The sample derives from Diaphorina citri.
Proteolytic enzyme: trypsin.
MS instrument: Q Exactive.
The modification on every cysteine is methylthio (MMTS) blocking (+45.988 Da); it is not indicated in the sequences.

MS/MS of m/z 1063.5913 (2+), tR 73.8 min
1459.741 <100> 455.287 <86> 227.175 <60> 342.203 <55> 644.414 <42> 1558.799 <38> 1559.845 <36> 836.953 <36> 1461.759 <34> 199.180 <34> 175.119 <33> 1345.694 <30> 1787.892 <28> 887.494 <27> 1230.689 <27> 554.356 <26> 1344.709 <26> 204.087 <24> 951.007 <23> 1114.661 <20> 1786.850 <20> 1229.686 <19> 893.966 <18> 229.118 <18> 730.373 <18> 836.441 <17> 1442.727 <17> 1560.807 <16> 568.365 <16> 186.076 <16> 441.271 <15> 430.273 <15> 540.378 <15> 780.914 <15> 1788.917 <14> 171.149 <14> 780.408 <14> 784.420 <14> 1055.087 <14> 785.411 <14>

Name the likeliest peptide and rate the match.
{"ILIDLVN[Deamidated]DDKVQDTLAALR": "highly likely, 95%"}

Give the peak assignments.
1459.741: y13 | 455.287: b4 | 227.175: b2 | 342.203: LID internal | 644.414: y6 | 1558.799: y14 | 199.180: a2 | 175.119: y1 | 887.494: y8 | 1230.689: y11 isotope | 1344.709: y12 | 1114.661: y10 | 1229.686: y11 | 893.966: y16^2+ | 229.118: ID internal | 730.373: y13^2+ | 836.441: y15^2+ | 1442.727: y13-NH3 | 568.365: b5 | 441.271: IDLV internal | 430.273: y4 | 540.378: a5 | 1055.087: precursor-NH3^2+

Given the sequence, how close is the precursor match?
By calculation the m/z is 1063.5888, which means an error of +2.3 ppm.

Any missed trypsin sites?
Missed cleavage count: 1; located after K10.